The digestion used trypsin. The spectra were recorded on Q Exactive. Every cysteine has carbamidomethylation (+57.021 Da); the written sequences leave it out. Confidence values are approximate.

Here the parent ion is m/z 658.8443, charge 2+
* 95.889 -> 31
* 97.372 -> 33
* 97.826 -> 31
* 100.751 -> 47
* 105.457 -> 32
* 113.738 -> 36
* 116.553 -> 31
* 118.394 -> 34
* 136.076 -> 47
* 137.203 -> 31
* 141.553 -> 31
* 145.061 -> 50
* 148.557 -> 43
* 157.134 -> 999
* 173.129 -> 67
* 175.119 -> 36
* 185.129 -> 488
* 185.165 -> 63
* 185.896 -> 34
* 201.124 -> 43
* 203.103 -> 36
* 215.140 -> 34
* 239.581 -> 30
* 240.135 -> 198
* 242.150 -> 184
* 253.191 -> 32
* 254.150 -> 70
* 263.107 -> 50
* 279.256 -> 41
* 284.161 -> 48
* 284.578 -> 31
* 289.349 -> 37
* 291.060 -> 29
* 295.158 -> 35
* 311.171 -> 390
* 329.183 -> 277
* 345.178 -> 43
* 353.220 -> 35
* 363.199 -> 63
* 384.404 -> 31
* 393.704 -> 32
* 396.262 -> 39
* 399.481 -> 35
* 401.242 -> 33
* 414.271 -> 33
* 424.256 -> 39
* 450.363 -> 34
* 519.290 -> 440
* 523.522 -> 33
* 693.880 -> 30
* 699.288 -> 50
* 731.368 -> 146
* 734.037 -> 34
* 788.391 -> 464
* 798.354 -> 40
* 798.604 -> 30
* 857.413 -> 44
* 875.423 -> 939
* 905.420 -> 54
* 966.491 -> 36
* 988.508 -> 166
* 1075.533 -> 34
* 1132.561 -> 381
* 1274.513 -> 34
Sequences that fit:
1) AIGSISGPN(+0.98)GVTSR: 99%
PTMs: deamidation on N9
Calculated monoisotopic mass: 1315.6732 Da
Precursor error: +0.6 ppm
Bond coverage: 9 of 13
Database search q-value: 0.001
Neutral mass: 1315.674 Da
Matched peaks: 157.134 is a2; 875.423 is y9; 185.129 is b2; 788.391 is y8; 519.290 is y5; 311.171 is b4-H2O; 1132.561 is y12; 329.183 is b4; 242.150 is b3; 988.508 is y10; 731.368 is y7; 173.129 is int(SI-CO); 363.199 is y3; 145.061 is int(GS); 857.413 is y9-H2O; 345.178 is int(GSIS); 201.124 is int(SI); 424.256 is b5-H2O; 175.119 is y1; 1075.533 is y11